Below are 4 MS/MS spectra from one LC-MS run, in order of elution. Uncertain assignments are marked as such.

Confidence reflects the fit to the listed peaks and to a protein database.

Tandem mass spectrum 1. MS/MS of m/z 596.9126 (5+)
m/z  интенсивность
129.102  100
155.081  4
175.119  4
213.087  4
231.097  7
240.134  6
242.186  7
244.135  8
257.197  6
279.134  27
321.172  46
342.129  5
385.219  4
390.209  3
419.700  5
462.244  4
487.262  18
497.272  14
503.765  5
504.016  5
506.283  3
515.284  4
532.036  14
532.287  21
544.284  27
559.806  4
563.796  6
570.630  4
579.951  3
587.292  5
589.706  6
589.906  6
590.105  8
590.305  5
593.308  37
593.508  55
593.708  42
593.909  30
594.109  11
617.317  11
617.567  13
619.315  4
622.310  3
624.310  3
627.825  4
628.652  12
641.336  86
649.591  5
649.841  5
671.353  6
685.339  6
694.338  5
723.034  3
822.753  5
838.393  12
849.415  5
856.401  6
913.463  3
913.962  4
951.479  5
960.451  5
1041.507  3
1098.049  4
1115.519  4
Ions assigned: 175.12 (y1 +R), 390.21 (y3 +TN), 487.26 (y4 +P), 244.14 (y4(2+)), 544.28 (y5 +G), 641.34 (y6 +P), 321.17 (y6(2+)), 385.22 (y7(2+) +K), 506.28 (y9(2+) +EL), 563.80 (y10(2+) +D), 627.83 (y11(2+) +Q), 685.34 (y12(2+) +D), 628.65 (y16(3+)), 671.35 (y17(3+) +K), 822.75 (y21(3+)), 515.28 (b4), 856.40 (b7 +PED), 624.31 (y6-NH3), 619.32 (y11-NH3(2+)), 497.27 (b4-H2O), 838.39 (b7-H2O), 419.70 (b7-H2O(2+)), 951.48 (b8-H2O), 231.10 (a2), 593.31 (precursor-H2O(5+)), 593.51 (precursor-NH3(5+)), 155.08 (internal PG), 242.19 (internal IK), 257.20 (internal KK), 342.13 (internal PED), 593.71 (precursor-NH3(5+) M+1), 593.91 (precursor-NH3(5+) M+2), 594.11 (precursor-NH3(5+) M+3)
Shortlist: {"EEKKPEDIKKEEKDQDELKPGPTNR": "99%"}

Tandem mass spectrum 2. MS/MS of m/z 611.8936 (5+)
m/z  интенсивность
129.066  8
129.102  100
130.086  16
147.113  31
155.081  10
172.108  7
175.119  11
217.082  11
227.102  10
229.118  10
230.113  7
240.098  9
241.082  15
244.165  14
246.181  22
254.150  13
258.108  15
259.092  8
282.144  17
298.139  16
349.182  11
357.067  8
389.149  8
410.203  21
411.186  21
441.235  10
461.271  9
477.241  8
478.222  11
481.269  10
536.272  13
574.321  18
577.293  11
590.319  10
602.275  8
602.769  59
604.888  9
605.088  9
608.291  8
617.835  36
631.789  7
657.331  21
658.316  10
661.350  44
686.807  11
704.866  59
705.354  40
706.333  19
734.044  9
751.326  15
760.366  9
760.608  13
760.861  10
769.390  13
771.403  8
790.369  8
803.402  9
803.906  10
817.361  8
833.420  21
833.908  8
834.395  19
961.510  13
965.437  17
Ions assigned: 147.11 (y1 +K), 246.18 (y2 +V), 461.27 (y4 +TN), 590.32 (y5 +E), 481.27 (y8(2+) +KKD), 574.32 (y10(2+) +SV), 617.84 (y11(2+) +S), 661.35 (y12(2+) +S), 441.24 (y12(3+)), 704.87 (y13(2+) +S), 769.39 (y14(2+) +Q[+0.9840]), 833.91 (y15(2+) +E), 790.37 (y21(3+)), 129.10 (y1-H2O), 130.09 (y1-NH3), 282.14 (b3-NH3), 410.20 (b4-H2O), 411.19 (b4-NH3), 686.81 (b12-NH3(2+)), 751.33 (b13-NH3(2+)), 172.11 (a2), 608.29 (precursor-H2O(5+)), 217.08 (internal SE), 229.12 (internal VE), 241.08 (internal EE-H2O), 259.09 (internal EE)
Shortlist: {"QAVEMKNDKSEEEQ[+0.9840]SSSSVKKDETNVK": "70%", "QAVEMKN[+0.9840]DKSEEEQSSSSVKKDETNVK": "15%", "Q[+0.9840]AVEMKNDKSEEEQSSSSVKKDETNVK": "5%"}
The doubt is over which residue is modified.

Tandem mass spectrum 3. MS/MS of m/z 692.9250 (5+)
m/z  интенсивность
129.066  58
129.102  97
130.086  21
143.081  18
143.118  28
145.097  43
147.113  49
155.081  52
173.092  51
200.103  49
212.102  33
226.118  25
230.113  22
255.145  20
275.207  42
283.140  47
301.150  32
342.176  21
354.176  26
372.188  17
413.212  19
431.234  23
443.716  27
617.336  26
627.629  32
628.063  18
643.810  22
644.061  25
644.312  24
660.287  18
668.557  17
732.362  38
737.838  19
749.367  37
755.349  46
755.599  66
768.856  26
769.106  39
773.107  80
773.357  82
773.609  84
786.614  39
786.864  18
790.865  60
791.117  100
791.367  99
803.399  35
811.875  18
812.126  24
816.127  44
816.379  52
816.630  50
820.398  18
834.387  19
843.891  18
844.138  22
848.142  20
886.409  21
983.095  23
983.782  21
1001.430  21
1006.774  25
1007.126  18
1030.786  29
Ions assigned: 147.11 (y1 +K), 275.21 (y2 +K), 749.37 (y6), 443.72 (y7(2+) +H), 129.07 (b2 +AG), 200.10 (b3 +A), 301.15 (b4 +T), 372.19 (b5 +A), 773.36 (b22(3+)), 129.10 (y1-H2O), 130.09 (y1-NH3), 283.14 (b4-H2O), 354.18 (b5-H2O), 212.10 (internal GAT-H2O), 230.11 (internal GAT)
Shortlist: {"AGATAAASEIKREEKEDEENTSAADHSEEEKK": "90%"}

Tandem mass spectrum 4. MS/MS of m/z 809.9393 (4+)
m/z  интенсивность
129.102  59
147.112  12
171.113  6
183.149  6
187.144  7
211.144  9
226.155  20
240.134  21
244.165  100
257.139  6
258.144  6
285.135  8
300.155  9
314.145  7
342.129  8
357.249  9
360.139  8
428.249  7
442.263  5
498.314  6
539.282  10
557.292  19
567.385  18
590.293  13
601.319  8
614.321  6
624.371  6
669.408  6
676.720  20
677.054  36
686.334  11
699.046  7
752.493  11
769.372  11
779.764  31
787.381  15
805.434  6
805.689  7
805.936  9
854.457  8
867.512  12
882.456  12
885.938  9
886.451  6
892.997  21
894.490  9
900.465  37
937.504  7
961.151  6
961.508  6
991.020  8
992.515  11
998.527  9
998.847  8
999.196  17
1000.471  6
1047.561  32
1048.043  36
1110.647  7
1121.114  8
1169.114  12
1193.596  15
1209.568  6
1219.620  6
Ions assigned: 147.11 (y1 +K), 244.17 (y2 +P), 357.25 (y3 +L), 567.39 (y5 +PL), 498.31 (y9(2+)), 1110.65 (y10 +D), 669.41 (y12(2+) +VK), 676.72 (y17(3+)), 779.76 (y20(3+) +PPD), 171.11 (b2 +LG), 300.16 (b3 +E), 428.25 (b4 +K), 557.29 (b5 +E), 686.33 (b6 +E), 787.38 (b7 +T), 900.47 (b8 +I), 885.94 (b15(2+)), 998.53 (b26(3+)), 129.10 (y1-H2O), 226.16 (y2-H2O), 539.28 (b5-H2O), 769.37 (b7-H2O), 882.46 (b8-H2O), 805.43 (precursor-H2O(4+)), 805.69 (precursor-NH3(4+)), 183.15 (internal IP-CO), 211.14 (internal IP), 240.13 (internal EK-H2O), 258.14 (internal EK), 342.13 (internal EET-H2O), 360.14 (internal EET), 677.05 (y17(3+) M+1), 805.94 (precursor-NH3(4+) M+1)
Shortlist: {"LGEKEETIPPDYRLEEVKDKDGKPLLPK": "99%"}

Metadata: In terms of species, the sample is from Homo sapiens. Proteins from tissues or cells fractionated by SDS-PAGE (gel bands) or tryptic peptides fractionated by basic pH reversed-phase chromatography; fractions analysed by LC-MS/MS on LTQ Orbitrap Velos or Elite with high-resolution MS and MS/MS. Proteins were cut into peptides with trypsin. Acquired with HCD fragmentation.